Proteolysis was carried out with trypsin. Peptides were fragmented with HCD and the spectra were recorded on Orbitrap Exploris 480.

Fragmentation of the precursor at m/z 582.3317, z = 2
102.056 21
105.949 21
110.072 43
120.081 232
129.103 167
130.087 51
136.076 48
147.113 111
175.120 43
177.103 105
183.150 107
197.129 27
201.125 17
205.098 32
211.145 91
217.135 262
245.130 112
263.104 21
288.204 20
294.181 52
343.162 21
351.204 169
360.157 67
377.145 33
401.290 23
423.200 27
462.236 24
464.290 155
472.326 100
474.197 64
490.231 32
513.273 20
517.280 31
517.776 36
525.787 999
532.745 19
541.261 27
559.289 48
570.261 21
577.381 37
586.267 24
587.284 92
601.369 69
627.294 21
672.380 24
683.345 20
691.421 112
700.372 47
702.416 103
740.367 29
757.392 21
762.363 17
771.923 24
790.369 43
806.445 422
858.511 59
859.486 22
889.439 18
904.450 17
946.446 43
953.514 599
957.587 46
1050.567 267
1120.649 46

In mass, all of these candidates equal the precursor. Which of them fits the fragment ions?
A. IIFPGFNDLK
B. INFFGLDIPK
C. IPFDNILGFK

C: IPFDNILGFK. Matched b and y ions: 4 for A, 3 for B and 12 for C.

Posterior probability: 99%
What each peak is: y1 at 147.113; y2 at 294.181; y3 at 351.204; y4 at 464.290; y6 at 691.421; y7 at 806.445; y8 at 953.514; y9 at 1050.567; y9(2+) at 525.787; b2 at 211.145; b5 at 587.284; b6 at 700.372; y1-H2O at 129.103; y1-NH3 at 130.087; b5-NH3 at 570.261; b6-NH3 at 683.345; a2 at 183.150; a5 at 559.289; a6 at 672.380; int(PF-CO) at 217.135; int(PF) at 245.130; int(FD) at 263.104; int(DNI) at 343.162; int(PFD) at 360.157; int(FDN) at 377.145; immonium F at 120.081
Likely co-fragmented peptide: GFDVAHYVGVTEAILR, charge 3, m/z 582.98; its peaks: y1 at 175.120; b2 at 205.098; y2 at 288.204; y3 at 401.290; y4 at 472.326; b5 at 490.231; y5 at 601.369; b6 at 627.294; y6 at 702.416; y8 at 858.511; b9 at 946.446; y10 at 1120.649